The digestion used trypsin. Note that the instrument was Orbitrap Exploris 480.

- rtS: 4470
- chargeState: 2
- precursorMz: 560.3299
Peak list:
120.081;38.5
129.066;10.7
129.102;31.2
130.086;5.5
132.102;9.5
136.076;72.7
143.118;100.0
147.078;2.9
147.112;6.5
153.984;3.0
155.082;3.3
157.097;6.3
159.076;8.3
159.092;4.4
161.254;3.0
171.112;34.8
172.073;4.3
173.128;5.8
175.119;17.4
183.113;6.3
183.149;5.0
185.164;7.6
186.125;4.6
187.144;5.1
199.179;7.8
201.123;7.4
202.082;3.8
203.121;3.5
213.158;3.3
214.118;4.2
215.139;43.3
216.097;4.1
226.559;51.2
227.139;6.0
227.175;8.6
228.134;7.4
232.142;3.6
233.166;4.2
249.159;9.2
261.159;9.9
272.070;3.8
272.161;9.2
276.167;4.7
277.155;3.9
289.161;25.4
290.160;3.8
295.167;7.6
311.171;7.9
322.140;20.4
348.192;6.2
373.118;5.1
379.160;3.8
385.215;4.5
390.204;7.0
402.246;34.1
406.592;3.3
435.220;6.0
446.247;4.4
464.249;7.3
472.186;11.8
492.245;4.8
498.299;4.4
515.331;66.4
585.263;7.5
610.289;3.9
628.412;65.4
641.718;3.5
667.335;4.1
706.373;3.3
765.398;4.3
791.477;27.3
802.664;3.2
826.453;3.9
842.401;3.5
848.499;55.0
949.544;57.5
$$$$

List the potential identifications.
GITGYIILGGR
Confidence: firm, 99%
Next best: n/a

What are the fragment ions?
136.076 → immonium Y
143.118 → a2
159.076 → internal TG
171.112 → b2
175.119 → y1
187.144 → internal IT-CO
199.179 → internal II-CO
215.139 → internal IT
227.175 → internal II
228.134 → internal LGG
232.142 → y2
249.159 → internal YI-CO
272.161 → b3
277.155 → internal YI
289.161 → y3
311.171 → b4-H2O
322.140 → internal TGY
385.215 → y4-NH3
402.246 → y4
435.220 → internal ITGY
464.249 → a5
492.245 → b5
498.299 → y5-NH3
515.331 → y5
628.412 → y6
791.477 → y7
848.499 → y8
949.544 → y9

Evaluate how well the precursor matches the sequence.
Computed m/z 560.3297, giving +0.4 ppm error.

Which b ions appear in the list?
b2, b3 and b5.

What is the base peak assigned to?
m/z 143.118 is assigned as a2, that is, the first 2 residues (GI), charge 1+, minus CO.